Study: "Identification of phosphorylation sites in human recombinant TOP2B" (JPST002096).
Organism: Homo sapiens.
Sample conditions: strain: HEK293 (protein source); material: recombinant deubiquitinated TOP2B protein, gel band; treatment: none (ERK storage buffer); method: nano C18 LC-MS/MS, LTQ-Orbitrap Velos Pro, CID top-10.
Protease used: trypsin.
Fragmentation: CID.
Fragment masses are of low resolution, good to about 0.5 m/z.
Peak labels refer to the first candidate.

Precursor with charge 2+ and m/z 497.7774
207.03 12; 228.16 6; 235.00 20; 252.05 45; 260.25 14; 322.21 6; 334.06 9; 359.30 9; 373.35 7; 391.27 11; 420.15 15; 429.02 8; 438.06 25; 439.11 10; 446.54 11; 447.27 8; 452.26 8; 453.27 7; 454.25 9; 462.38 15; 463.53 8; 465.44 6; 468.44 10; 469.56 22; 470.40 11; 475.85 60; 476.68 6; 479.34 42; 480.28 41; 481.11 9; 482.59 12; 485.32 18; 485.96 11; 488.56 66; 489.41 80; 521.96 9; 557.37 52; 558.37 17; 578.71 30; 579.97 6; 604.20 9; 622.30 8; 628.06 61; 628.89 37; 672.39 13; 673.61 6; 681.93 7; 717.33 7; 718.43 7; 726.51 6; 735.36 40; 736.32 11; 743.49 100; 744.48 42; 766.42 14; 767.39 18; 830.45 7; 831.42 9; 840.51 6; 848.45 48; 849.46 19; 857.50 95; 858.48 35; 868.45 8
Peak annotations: 260.25 y_2+ +LK; 373.35 y_3+ +L; 557.37 y_5+ +PS; 743.49 y_6+ +W; 857.50 y_7+ +N; 252.05 b_2+ +HN; 438.06 b_3+ +W; 622.30 b_5+ +PS; 735.36 b_6+ +L; 848.45 b_7+ +L; 726.51 y_6-NH3+; 840.51 y_7-NH3+; 235.00 b_2-NH3+; 420.15 b_3-H2O+; 604.20 b_5-H2O+; 717.33 b_6-H2O+; 718.43 b_6-NH3+; 830.45 b_7-H2O+; 831.42 b_7-NH3+; 488.56 parent-H2O++; 558.37 y_5+ isotope; 736.32 b_6+ isotope; 744.48 y_6+ isotope; 849.46 b_7+ isotope; 858.48 y_7+ isotope
Leading candidate: HNWPSLLK
Chance of being right: 0.99
Modified residues: none; Formula: C47H71N13O11; Theoretical neutral mass: 993.5396 Da; Cleavages seen: 6 of 7; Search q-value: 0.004; Measured neutral mass: 993.540 Da; Cleavage: one end was not made by the enzyme; Residues whose order the peaks leave open: P4-S5